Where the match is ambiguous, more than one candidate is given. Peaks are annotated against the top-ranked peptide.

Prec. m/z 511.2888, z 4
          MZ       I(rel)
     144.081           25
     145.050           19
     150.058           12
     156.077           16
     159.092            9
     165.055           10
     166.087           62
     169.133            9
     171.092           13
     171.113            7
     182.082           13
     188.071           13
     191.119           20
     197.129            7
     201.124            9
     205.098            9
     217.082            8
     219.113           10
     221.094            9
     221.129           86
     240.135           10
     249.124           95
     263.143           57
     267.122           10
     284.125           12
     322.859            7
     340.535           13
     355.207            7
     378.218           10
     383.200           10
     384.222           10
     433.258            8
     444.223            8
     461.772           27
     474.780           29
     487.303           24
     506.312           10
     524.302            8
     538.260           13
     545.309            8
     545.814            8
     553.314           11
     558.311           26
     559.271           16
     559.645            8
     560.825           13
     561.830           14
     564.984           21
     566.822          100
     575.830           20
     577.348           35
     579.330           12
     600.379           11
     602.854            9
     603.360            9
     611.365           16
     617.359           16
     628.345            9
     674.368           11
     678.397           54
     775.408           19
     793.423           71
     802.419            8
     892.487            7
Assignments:
166.087 y1+
284.125 int. PGE
322.859 b8+++
355.207 b9+++
384.222 b10+++
433.258 b7++
444.223 int. DTAR
474.780 b8-H2O++
506.312 y4+
564.984 b15+++
566.822 b10-H2O++
575.830 b10++
577.348 y5+
674.368 b12-NH3++
678.397 y6+
775.408 y7-H2O+
793.423 y7+
892.487 y8+
Best candidate: RRLRPGETPSVDTARALF
Confidence in the match: confident
PTMs: none; Theoretical neutral mass: 2041.1181 Da; Error: +3.9 ppm; Explained intensity: 39%; Bond coverage: 10 of 17; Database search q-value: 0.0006; From protein: DNA-directed RNA polymerase subunit beta (rpoB, A0A0K2GAJ6); Location: 375-392; Organism: Nitrospira moscoviensis; Stretches of unproven order: R1-E7, A16-L17

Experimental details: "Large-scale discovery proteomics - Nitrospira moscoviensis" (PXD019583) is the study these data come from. Organism: Nitrospira moscoviensis. Experimental condition: strain: M-1; genome: NZ_CP011801.1; material: cells; medium: NOB mineral salts medium with nitrite; setting: membrane bioreactor, steady state; extract: membrane protein fraction (DDM solubilised). Peptides were generated by digestion with chymotrypsin. Instrument | Q Exactive.